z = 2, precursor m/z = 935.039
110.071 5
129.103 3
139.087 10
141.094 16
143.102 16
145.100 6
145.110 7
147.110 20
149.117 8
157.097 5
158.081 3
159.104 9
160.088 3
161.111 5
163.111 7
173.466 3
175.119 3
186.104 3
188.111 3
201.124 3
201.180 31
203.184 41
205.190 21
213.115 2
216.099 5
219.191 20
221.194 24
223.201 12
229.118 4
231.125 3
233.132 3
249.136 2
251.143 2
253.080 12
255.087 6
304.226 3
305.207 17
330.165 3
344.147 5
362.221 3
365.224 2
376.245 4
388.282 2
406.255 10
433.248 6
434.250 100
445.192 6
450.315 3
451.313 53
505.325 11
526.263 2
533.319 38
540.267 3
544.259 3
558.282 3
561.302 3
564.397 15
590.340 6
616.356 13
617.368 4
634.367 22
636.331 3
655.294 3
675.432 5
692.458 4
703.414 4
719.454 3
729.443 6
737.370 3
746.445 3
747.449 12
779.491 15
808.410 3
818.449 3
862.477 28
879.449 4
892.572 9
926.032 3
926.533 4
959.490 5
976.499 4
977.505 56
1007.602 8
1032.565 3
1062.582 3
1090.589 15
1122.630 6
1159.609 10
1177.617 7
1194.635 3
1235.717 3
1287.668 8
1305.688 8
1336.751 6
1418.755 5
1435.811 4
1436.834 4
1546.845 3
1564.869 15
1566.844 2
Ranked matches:
- (itraq8)-EVTLDDISQIK(itraq8) - 99%
Mods: an iTRAQ 8-plex tag on the N-terminus and an iTRAQ 8-plex tag on K11; Elemental formula: C68[13C]14H141N19[15N]2O27; Theoretical neutral mass: 1868.0716 Da; Intensity explained: 53%; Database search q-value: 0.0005
Labelled peaks:
201.124	int(VT)
216.099	int(SQ)
229.118	int(LD)
330.165	int(TLD)
406.255	a1
434.250	b1
445.192	int(TLDD)
451.313	y1
505.325	a2
533.319	b2
564.397	y2
616.356	b3-H2O
634.367	b3
675.432	y3-NH3
692.458	y3
719.454	a4
729.443	b4-H2O
747.449	b4
779.491	y4
862.477	b5
892.572	y5
926.032	prec-H2O++
926.533	prec-NH3++
959.490	b6-H2O
977.505	b6
1007.602	y6
1090.589	b7
1122.630	y7
1159.609	b8-H2O
1177.617	b8
1235.717	y8
1287.668	b9-H2O
1305.688	b9
1336.751	y9
1418.755	b10
1435.811	y10

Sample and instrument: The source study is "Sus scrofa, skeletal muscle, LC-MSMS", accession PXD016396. Taxon: Sus scrofa domesticus. Sample conditions: run type: fraction series; strain: Duroc x Landrace x Large White crossbred; material: longissimus dorsi skeletal muscle; multiplexed diets: control (1.31% lysine), lysine deficiency (0.83% lysine), lysine rescue, pooled reference; fraction: 10. Proteins were proteolysed with trypsin. For these measurements the instrument was Orbitrap Fusion and fragmentation was done by HCD.